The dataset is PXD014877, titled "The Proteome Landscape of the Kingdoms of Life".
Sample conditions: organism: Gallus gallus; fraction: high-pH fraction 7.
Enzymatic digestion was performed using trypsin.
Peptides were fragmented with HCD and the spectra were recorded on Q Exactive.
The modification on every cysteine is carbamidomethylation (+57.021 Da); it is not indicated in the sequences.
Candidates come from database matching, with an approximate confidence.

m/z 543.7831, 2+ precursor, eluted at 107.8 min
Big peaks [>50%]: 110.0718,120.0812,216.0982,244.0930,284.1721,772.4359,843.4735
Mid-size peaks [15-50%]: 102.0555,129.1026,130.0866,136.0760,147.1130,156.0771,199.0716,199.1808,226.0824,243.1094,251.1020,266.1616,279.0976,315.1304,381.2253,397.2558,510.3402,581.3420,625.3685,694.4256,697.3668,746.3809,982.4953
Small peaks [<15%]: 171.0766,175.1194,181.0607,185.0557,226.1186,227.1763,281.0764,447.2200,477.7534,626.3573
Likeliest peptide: NEAFDLLHK
P(correct): 99%
Other possibilities: -
Chemical formula: C49H75N13O15
Matched intensity: 68%
Bond coverage: 7 of 8
Precursor neutral mass: 1085.552 Da
Cleavage: one end was not made by the enzyme
Residues the ladder does not order: N1-E2
Annotated peaks:
- immonium E, 102.0555
- immonium H, 110.0718
- immonium F, 120.0812
- y1-H2O, 129.1026
- y1-NH3, 130.0866
- y1, 147.1130
- LL-CO internal, 199.1808
- a2, 216.0982
- b2-H2O, 226.0824
- LL internal, 227.1763
- b2, 244.0930
- y2-H2O, 266.1616
- y2, 284.1721
- b3, 315.1304
- y3, 397.2558
- y8-H2O 2+, 477.7534
- y4, 510.3402
- y5, 625.3685
- y6, 772.4359
- y7, 843.4735